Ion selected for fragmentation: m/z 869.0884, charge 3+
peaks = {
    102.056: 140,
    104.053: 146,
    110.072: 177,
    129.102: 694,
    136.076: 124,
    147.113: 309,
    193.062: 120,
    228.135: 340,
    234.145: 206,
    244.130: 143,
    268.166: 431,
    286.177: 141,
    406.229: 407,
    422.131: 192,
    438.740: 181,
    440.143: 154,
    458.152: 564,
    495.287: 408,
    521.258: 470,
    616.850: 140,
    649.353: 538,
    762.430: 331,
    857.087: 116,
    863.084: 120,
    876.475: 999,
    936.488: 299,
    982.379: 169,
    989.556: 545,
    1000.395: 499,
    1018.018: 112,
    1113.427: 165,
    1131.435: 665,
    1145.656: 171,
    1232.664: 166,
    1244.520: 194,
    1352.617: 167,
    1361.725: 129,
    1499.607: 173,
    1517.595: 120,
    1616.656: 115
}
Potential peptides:
* (ac)-EGNDLYHEMIESGVINLKDATSK: fair
Observed mass: 2604.243 Da
Peak labels: 102.056 imm E, 104.053 imm M, 110.072 imm H, 129.102 y1-H2O, 136.076 imm Y, 147.113 y1, 228.135 IN internal, 234.145 y2, 244.130 KD internal, 406.229 y4, 438.740 y8^2, 440.143 b4-H2O, 458.152 b4, 495.287 y9^2, 521.258 y5, 616.850 y12^2, 649.353 y6, 762.430 y7, 863.084 parent-H2O^3, 876.475 y8, 936.488 y17^2, 982.379 b8-H2O, 989.556 y9, 1000.395 b8, 1018.018 y18^2, 1113.427 b9-H2O, 1131.435 b9, 1145.656 y11, 1232.664 y12, 1244.520 b10, 1361.725 y13, 1499.607 b13-H2O, 1517.595 b13

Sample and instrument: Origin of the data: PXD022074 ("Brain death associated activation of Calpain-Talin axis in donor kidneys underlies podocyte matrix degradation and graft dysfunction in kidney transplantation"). Sample origin: Homo sapiens. Proteins were cut into peptides with trypsin. Spectra were acquired on Q Exactive HF.